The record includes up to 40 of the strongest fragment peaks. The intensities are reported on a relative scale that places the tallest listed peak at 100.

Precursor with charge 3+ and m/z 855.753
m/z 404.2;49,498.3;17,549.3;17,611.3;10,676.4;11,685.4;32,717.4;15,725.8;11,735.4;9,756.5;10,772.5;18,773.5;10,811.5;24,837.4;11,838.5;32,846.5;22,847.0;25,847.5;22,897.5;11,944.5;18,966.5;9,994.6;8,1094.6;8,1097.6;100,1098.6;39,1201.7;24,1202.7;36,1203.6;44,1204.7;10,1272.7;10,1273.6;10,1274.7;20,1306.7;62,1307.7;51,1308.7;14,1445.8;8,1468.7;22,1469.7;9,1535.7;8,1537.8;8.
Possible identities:
#1 QAEEQGLSTPQAEVPDLSPLQDGR | 0.60
Observed mass: 2564.237 Da
Annotation: 685.4 (y6); 772.5 (y7); 1097.6 (y10); 549.3 (y10(2+)); 811.5 (y15(2+)); 756.5 (b7); 944.5 (b9); 1468.7 (b14); 897.5 (b17(2+)); 676.4 (b13-18(2+)); 725.8 (b14-18(2+)); 773.5 (y7 isotope); 1098.6 (y10 isotope); 1469.7 (b14 isotope)

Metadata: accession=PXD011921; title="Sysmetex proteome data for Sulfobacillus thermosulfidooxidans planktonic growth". Conditions of this sample: organism: Sulfobacillus thermosulfidooxidans; strain: DSM 9293; genome: GCF_900176145.1; material: planktonic cells. The enzyme used for digestion was trypsin. MS/MS acquired on LTQ Orbitrap Elite. The fragment scans are low resolution (about ±0.5 m/z).